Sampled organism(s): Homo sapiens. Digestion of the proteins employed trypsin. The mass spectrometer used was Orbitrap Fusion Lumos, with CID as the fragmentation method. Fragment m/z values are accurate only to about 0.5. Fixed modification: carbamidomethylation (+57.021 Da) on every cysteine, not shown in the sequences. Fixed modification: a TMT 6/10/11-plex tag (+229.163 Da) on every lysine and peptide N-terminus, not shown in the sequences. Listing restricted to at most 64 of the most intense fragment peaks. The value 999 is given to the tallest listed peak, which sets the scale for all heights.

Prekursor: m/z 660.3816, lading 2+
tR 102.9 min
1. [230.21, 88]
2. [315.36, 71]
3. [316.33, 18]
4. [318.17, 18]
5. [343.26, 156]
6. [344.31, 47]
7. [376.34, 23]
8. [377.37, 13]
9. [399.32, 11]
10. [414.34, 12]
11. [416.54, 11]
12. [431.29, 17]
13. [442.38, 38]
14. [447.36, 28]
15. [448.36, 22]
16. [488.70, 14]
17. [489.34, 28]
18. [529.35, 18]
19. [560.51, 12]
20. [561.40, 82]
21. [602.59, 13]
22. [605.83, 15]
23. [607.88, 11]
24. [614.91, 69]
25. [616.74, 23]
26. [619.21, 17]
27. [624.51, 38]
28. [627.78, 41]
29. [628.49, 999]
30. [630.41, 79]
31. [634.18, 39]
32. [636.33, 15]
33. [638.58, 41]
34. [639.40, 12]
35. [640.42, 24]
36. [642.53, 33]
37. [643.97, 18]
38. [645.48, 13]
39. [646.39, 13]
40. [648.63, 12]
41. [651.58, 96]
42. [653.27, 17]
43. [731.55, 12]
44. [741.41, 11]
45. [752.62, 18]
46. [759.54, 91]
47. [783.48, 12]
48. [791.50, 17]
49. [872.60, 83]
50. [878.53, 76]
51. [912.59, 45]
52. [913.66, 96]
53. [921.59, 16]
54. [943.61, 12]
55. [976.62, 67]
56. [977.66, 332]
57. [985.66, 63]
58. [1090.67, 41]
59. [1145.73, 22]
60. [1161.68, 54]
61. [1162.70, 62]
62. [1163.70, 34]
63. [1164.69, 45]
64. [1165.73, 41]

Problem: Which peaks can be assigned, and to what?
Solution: 561.40 = y(4); 878.53 = y(7); 977.66 = y(8); 489.34 = y(8)(2+); 343.26 = b(1); 442.38 = b(2); 630.41 = b(4); 759.54 = b(5); 872.60 = b(6); 985.66 = b(7); 1145.73 = b(8); 315.36 = a(1); 651.58 = precursor-H2O(2+)

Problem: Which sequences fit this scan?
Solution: LVSTEILCR
Posterior probability: 0.99
Alternatives: none found

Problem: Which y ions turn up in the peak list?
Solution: y4, y7 and y8.

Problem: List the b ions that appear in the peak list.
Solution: b1, b2, b4, b5, b6, b7 and b8.

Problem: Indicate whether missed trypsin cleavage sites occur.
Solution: None were missed.

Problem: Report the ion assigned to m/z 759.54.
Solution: The peak at m/z 759.54 is b(5): the first 5 residues (LVSTE), charge 1+.